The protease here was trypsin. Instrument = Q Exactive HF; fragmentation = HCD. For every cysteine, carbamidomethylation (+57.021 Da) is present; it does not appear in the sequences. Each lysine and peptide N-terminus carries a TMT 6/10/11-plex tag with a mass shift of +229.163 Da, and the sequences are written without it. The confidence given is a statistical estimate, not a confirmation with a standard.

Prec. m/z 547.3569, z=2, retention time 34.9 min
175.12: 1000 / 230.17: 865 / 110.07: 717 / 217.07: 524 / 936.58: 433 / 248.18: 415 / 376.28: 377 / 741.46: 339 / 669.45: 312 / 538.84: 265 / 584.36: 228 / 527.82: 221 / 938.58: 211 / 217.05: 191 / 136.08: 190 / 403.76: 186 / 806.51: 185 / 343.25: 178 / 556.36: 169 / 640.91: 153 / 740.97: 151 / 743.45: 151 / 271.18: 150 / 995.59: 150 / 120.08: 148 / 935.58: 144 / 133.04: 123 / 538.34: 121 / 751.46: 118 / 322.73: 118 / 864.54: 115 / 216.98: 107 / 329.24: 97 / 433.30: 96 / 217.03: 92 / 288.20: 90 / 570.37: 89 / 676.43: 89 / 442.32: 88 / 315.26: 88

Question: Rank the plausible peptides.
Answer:
1. LVNLHLR [99%]

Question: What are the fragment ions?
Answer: 110.07 imm(H); 175.12 y1; 230.17 cleaved tag; 271.18 y2-NH3; 288.20 y2; 315.26 a1; 343.25 b1; 403.76 b5(2+); 442.32 b2; 538.34 y4; 538.84 precursor-NH3(2+); 556.36 b3; 669.45 b4; 751.46 y6; 806.51 b5

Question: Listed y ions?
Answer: y1, y2, y4 and y6.